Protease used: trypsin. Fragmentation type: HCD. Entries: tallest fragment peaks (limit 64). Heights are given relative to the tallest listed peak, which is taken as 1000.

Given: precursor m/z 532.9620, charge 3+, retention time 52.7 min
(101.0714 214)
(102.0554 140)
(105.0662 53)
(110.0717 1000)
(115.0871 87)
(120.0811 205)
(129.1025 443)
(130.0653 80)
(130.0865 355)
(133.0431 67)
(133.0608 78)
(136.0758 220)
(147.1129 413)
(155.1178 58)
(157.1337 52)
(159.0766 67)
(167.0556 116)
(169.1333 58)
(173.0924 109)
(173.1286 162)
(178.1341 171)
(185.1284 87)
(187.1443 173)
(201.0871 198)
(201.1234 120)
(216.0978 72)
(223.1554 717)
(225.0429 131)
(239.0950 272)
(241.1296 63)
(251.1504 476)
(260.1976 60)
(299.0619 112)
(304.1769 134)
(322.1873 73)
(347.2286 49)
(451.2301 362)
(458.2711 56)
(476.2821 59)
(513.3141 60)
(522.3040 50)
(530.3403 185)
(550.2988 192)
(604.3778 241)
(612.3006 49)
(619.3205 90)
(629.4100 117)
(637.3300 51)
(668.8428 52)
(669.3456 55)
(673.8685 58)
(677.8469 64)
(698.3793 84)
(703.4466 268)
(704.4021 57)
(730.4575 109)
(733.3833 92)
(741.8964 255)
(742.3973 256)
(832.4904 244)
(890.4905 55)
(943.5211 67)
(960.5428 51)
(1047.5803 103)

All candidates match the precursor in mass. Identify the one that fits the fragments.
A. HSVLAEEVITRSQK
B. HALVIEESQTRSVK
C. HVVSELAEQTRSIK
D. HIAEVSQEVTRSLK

D (HIAEVSQEVTRSLK). Compare the matched b and y ions: 3 for A, 2 for B, 5 for C and 15 for D.

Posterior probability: 0.99
Ions assigned: imm. Q at 101.0714; imm. E at 102.0554; imm. H at 110.0717; y1-H2O at 129.1025; y1-NH3 at 130.0865; y1 at 147.1129; int(IA-CO) at 157.1337; int(AE-CO) at 173.0924; int(VT-CO) at 173.1286; int(IA) at 185.1284; int(AE) at 201.0871; int(VT) at 201.1234; int(SQ) at 216.0978; a2 at 223.1554; b2 at 251.1504; y2 at 260.1976; b3-H2O at 304.1769; b3 at 322.1873; y3 at 347.2286; b4 at 451.2301; int(TRSL) at 458.2711; a5 at 522.3040; b5 at 550.2988; y5 at 604.3778; b6-H2O at 619.3205; b6 at 637.3300; b12++ at 669.3456; y12++ at 673.8685; y6 at 703.4466; y7 at 832.4904; y8-NH3 at 943.5211; y8 at 960.5428; y9 at 1047.5803